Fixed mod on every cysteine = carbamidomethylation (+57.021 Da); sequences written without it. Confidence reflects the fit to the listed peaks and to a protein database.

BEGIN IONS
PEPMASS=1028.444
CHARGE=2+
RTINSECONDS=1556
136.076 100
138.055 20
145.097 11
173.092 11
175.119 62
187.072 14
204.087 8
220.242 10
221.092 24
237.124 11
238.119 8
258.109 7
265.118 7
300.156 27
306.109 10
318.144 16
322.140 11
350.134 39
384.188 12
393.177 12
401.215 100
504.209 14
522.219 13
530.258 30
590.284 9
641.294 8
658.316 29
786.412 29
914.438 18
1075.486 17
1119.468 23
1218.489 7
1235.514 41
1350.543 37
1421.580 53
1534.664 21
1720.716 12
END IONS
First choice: ATYGELADCCEKQEPER
Posterior probability: 0.99
Could also be: nothing close
Mods: only the fixed ones
Explained intensity: 88%
Cleavages seen: 13 of 16
Species: Equus caballus
Measured neutral mass: 2054.873 Da
Annotated peaks:
m/z 175.119: y1 +R
m/z 401.215: y3 +PE
m/z 530.258: y4 +E
m/z 658.316: y5 +Q
m/z 786.412: y6 +K
m/z 1075.486: y8 +CE
m/z 1235.514: y9 +C
m/z 1350.543: y10 +D
m/z 1421.580: y11 +A
m/z 1534.664: y12 +L
m/z 1720.716: y14 +GE
m/z 173.092: b2 +AT
m/z 393.177: b4 +YG
m/z 522.219: b5 +E
m/z 384.188: y3-NH3
m/z 641.294: y5-NH3
m/z 1218.489: y9-NH3
m/z 318.144: b3-H2O
m/z 504.209: b5-H2O
m/z 145.097: a2
m/z 187.072: internal GE
m/z 221.092: internal YG
m/z 237.124: internal TY-CO
m/z 258.109: internal QE
m/z 265.118: internal TY
m/z 300.156: internal GEL
m/z 322.140: internal TYG
m/z 350.134: internal YGE
m/z 136.076: Imm-Y

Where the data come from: Species: Equus caballus. Conditions of this sample: material: synovial fluid; health: healthy; collection: post mortem, abattoir; extract: ProteoMiner low-abundance protein enrichment, on-bead tryptic digest. The peptides result from digestion with trypsin. Data were collected on Q Exactive.